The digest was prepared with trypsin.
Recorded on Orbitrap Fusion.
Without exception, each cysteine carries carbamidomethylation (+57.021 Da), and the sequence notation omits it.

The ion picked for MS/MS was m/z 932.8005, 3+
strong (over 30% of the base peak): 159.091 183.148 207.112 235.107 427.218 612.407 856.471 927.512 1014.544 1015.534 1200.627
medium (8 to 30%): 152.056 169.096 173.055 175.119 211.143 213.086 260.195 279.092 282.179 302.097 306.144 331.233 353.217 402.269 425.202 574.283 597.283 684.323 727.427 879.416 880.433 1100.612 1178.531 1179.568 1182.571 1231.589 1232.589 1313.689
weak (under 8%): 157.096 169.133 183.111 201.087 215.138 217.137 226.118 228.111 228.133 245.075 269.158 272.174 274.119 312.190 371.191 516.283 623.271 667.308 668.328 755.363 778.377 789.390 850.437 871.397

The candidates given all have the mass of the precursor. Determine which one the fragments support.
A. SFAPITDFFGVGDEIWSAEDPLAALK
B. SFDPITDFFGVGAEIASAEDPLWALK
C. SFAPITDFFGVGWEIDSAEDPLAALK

A, which is SFAPITDFFGVGDEIWSAEDPLAALK. Matched b and y ions per candidate: 15 for A, 5 for B and 13 for C.

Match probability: 0.99
Labelled peaks: int(GV) (157.096); Imm-W (159.091); int(AP) (169.096); int(GD) (173.055); int(PI-CO) (183.148); int(AE) (201.087); a2+ (207.112); int(PI) (211.143); int(DP) (213.086); int(IT) (215.138); b2+ (235.107); int(DE) (245.075); y2+ (260.195); int(WS) (274.119); int(API) (282.179); int(GDE) (302.097); b3+ (306.144); int(PIT) (312.190); y3+ (331.233); int(PLAA) (353.217); y4+ (402.269); int(PITD) (427.218); b5+ (516.283); int(PITDF) (574.283); y6+ (612.407); y7+ (727.427); y8+ (856.471); b8+ (879.416); y9+ (927.512); y10+ (1014.544); b11+ (1182.571); y11+ (1200.627); y12+ (1313.689)